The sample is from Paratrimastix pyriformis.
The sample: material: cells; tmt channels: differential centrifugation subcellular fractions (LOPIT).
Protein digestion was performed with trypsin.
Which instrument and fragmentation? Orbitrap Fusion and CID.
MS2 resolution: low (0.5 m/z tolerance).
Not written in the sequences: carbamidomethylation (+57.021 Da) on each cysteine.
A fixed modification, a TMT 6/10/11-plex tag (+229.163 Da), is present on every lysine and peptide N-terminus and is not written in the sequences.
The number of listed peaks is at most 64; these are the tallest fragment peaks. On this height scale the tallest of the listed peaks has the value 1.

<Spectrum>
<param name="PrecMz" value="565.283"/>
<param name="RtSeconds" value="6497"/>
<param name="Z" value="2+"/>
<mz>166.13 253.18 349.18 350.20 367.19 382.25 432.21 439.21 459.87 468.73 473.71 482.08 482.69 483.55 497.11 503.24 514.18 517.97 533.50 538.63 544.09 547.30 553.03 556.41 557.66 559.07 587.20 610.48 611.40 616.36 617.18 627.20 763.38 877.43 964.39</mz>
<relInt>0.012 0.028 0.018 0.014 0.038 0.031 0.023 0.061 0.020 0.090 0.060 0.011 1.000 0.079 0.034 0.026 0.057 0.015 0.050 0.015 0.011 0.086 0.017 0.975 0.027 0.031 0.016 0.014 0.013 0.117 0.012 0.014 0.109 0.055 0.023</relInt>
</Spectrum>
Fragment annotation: 253.18 -> y2, 367.19 -> y3, 432.21 -> b2, 497.11 -> y4-NH3, 503.24 -> b3, 514.18 -> y4, 556.41 -> p-H2O++, 616.36 -> b4, 617.18 -> b4 13C, 763.38 -> b5, 877.43 -> b6, 964.39 -> b7
Top candidate: AMAIM(ox)NSF
Confidence: almost certain, 99%
Chemical formula: C46[13C]4H81N10[15N]O14S2 | Share of listed intensity explained: 47% | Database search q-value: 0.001 | Precursor neutral mass: 1128.551 Da | Specificity: one end was not made by the enzyme | Order not shown by the fragments: A1-M2